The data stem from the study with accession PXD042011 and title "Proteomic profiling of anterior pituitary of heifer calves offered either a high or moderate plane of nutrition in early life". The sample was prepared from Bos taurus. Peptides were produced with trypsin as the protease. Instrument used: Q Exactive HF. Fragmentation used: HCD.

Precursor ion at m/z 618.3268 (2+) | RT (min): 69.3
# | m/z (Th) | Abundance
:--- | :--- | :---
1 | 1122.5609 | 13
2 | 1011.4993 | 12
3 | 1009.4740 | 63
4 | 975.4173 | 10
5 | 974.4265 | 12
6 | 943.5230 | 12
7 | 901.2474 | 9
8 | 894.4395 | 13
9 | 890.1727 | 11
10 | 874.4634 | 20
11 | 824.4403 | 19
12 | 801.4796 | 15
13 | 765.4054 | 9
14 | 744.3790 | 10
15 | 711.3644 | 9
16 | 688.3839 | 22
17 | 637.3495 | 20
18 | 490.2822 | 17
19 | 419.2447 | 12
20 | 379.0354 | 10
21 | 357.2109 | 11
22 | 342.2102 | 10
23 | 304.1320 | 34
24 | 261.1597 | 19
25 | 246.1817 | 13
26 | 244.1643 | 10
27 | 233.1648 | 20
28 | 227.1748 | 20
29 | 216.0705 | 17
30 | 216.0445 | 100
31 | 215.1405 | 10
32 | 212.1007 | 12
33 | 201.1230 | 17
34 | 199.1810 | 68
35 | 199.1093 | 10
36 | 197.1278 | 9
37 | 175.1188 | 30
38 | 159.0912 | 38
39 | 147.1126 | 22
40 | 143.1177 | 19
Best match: LLDEQFAMLR 99%
Elemental formula: C55H90N14O16S
Theoretical neutral mass: 1234.6380 Da
Mass error: +0.9 ppm
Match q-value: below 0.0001
Assigned peaks: y1 = 175.1188, a2 = 199.1810, b2 = 227.1748, y3 = 419.2447, y4 = 490.2822, y5 = 637.3495, y6 = 765.4054, y7 = 894.4395, y8 = 1009.4740, y9 = 1122.5609